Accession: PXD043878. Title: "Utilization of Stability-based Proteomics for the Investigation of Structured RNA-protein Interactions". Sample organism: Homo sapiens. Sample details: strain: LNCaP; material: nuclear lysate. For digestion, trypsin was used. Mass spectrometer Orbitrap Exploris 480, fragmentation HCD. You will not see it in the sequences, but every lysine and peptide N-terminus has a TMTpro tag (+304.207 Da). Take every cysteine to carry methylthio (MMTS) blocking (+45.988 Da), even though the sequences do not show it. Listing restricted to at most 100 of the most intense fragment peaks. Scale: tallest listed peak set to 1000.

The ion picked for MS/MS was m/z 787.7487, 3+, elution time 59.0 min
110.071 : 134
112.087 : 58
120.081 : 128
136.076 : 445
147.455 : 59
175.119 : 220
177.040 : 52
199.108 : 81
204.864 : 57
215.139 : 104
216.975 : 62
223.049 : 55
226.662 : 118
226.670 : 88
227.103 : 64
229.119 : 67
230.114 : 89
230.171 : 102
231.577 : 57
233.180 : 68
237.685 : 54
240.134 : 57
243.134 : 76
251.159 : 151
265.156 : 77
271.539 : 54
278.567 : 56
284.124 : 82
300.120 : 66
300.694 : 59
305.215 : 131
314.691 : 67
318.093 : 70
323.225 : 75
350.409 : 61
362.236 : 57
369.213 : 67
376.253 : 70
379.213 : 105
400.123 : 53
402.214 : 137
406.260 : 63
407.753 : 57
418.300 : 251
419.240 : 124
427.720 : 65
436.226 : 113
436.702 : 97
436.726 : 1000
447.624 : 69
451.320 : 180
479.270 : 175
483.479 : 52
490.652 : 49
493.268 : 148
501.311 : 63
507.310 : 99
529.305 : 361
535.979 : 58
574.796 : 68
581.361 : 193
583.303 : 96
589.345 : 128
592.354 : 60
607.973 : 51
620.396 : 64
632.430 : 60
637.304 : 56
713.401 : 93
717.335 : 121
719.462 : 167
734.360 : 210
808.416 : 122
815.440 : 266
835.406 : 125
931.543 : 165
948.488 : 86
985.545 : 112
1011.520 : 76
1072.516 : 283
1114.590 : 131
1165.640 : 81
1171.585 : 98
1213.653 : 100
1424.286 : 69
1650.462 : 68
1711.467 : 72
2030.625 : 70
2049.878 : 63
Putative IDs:
1) SHVEDLYVEGLPEGIPFR (confidence 99%)
Mods: only the fixed ones
Formula: C102[13C]7H166N24[15N]2O32
Monoisotopic mass: 2360.2337 Da
Explained intensity: 41%
Bonds covered: 11 of 17
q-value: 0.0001
From protein: General transcription factor II-I (GTF2I, P78347)
Neutral mass: 2360.224 Da
Specificity: one end was not made by the enzyme
Annotated peaks: b5 2+ at 436.73, immonium Y at 136.08, b2 at 529.31, y7 at 815.44, y1 at 175.12, b6 2+ at 493.27, y3-NH3 at 402.21, immonium H at 110.07, y10 at 1114.59, intact tag at 305.22, y5 at 589.35, immonium F at 120.08, y3 at 419.24, b4 2+ at 379.21, y11 at 1213.65, int PEG at 284.12, b2 2+ at 265.16, b16-H2O 2+ at 1011.52, b7 2+ at 574.80, b3 2+ at 314.69, b5-H2O 2+ at 427.72, a2 at 501.31, immonium R-NH3 at 112.09